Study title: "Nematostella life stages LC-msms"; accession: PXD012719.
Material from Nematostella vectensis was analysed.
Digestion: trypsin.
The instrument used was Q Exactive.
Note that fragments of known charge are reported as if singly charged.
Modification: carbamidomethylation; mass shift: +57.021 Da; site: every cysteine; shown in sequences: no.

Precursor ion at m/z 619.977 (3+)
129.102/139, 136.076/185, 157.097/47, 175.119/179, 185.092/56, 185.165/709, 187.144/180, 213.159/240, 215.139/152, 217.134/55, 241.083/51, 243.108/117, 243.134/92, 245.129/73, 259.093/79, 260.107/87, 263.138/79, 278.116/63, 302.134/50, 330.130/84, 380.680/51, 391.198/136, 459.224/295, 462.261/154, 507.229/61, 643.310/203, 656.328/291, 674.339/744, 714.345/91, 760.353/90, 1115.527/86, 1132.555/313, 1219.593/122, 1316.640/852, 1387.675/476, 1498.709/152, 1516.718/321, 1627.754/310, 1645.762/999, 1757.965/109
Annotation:
175.12,y1+
462.26,y3+
674.34,y5+
1132.56,y9+
1219.59,y10+
1316.64,y11+
1387.68,y12+
1516.72,y13+
1645.76,y14+
213.16,b2+
656.33,y5-H2O+
1115.53,y9-NH3+
1498.71,y13-H2O+
1627.75,y14-H2O+
185.17,a2+
157.10,PS-CO internal
185.09,PS internal
215.14,IE-CO internal
217.13,PF-CO internal
241.08,EE-H2O internal
243.13,IE internal
245.13,PF internal
259.09,EE internal
330.13,EEA internal
459.22,PFVD internal
643.31,PSPFVD internal
Possible sequences:
  VIEEAPSPFVDPDMRR	99%
Mods: none
Molecular formula: C81H128N22O26S
Backbone bonds with an ion: 9 of 15
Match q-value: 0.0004
Protein: Propionyl-CoA carboxylase alpha chain, mitochondrial (NEMVEDRAFT_v1g171935, A7SLP5)
Protein positions: 274-289
Protein's organism: Nematostella vectensis
Measured neutral mass: 1856.909 Da
Stretches of unproven order: V1-I2, P8-D11, P12-D13, M14-R15